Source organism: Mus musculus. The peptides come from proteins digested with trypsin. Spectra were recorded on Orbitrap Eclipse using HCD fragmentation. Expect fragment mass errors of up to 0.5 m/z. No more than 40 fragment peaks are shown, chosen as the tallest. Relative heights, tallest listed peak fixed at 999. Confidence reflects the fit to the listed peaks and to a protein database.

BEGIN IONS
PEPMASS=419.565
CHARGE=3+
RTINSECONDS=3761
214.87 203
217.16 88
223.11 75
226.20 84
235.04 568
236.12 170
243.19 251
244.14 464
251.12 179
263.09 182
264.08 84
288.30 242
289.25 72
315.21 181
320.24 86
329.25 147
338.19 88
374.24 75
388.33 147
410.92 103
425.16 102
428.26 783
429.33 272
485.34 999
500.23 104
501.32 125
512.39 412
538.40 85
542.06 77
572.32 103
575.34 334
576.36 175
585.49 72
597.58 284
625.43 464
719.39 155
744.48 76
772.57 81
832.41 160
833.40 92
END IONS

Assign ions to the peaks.
226.20 y2-18 | 244.14 y2 | 251.12 y4^2+ | 288.30 b3 | 315.21 y3 | 425.16 b4 | 485.34 y8^2+ | 501.32 y4 | 538.40 b5 | 542.06 y9^2+ | 572.32 y5 | 585.49 y10^2+ | 719.39 y6 | 832.41 y7 | 833.40 y7 13C

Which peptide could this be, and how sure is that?
SSIHLFAWAPK
Confidence: 0.99